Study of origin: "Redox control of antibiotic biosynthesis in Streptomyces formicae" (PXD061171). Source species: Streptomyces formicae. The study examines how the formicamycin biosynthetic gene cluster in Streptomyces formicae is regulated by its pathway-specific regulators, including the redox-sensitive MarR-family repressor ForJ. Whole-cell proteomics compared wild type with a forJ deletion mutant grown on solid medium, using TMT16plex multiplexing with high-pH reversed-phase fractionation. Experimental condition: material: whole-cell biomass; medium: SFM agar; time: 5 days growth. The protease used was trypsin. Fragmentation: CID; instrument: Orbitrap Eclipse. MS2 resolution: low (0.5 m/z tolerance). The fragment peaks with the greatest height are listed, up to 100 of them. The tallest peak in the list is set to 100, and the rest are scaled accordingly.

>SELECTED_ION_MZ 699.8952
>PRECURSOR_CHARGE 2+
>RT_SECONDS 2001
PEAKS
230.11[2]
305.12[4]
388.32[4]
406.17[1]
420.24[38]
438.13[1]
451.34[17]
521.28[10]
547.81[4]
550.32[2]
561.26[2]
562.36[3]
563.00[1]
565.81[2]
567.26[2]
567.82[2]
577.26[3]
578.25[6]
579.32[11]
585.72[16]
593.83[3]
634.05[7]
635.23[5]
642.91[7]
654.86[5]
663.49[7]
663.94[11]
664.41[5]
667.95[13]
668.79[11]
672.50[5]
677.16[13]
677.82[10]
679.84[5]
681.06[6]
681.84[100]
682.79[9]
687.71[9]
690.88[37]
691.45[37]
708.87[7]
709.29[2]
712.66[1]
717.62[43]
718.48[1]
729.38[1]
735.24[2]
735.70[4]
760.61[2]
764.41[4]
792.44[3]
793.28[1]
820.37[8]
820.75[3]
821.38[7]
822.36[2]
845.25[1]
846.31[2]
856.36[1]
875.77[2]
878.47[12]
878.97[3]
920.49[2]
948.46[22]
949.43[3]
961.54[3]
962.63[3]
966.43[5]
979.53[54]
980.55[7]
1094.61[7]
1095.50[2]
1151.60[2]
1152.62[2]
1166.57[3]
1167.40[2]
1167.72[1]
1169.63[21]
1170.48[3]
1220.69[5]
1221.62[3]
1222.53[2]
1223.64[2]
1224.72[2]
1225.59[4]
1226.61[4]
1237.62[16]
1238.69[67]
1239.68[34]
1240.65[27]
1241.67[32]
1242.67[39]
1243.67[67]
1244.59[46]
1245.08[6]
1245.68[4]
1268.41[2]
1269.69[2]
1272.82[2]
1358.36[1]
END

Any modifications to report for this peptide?
Yes, record a TMTpro tag on the N-terminus and a TMTpro tag on K8.

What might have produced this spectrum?
(+304.21)-DTGGGQQK(+304.21) 99%

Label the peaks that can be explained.
451.34 (y1), 579.32 (y2), 764.41 (y4), 878.47 (y6), 979.53 (y7), 420.24 (b1), 521.28 (b2), 578.25 (b3), 820.37 (b6), 948.46 (b7), 562.36 (y2-NH3), 961.54 (y7-H2O), 792.44 (a6), 690.88 (p-H2O^2), 949.43 (b7+i), 980.55 (y7+i)

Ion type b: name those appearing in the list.
b1, b2, b3, b6 and b7.